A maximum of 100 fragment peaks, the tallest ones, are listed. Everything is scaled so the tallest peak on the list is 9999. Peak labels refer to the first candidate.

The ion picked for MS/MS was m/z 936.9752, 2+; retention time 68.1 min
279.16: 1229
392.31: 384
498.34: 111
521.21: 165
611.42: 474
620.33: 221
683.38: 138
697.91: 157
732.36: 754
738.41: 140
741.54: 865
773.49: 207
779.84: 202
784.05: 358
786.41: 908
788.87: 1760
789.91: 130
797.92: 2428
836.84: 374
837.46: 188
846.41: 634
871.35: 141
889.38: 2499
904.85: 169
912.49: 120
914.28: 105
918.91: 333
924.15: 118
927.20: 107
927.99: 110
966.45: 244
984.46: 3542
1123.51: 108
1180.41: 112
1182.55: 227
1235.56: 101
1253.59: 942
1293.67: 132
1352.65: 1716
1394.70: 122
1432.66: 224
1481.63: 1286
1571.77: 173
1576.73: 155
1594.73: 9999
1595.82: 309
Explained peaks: y2 (279.16), y3 (392.31), y4 (521.21), y5 (620.33), b14-H2O(2+) (732.36), b14(2+) (741.54), y14(2+) (786.41), b15-H2O(2+) (788.87), b15(2+) (797.92), y15(2+) (836.84), b16(2+) (846.41), y8 (889.38), b9-H2O (966.45), b9 (984.46), b11 (1182.55), b12-H2O (1235.56), b12 (1253.59), b13 (1352.65), b14 (1481.63), b15 (1594.73), b15 isotope (1595.82)
Candidates, best first:
- SITPGDHYIPTAVELPY [near certain]
Modifications: none; Chemical formula: C87H129N19O27; Monoisotopic mass: 1871.9305 Da; Protein: NADH dehydrogenase [ubiquinone] 1 alpha subcomplex subunit 7 (A0A8W8K8P3); Protein positions: 95-111; Measured neutral mass: 1871.936 Da; Stretches of unproven order: S1-I2, P4-I9, P10-T11

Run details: The sample comes from Magallana gigas. Recorded for this sample: material: gill mitochondria. Digestion: trypsin. These are CID spectra. Fragment tolerance: 0.5 m/z.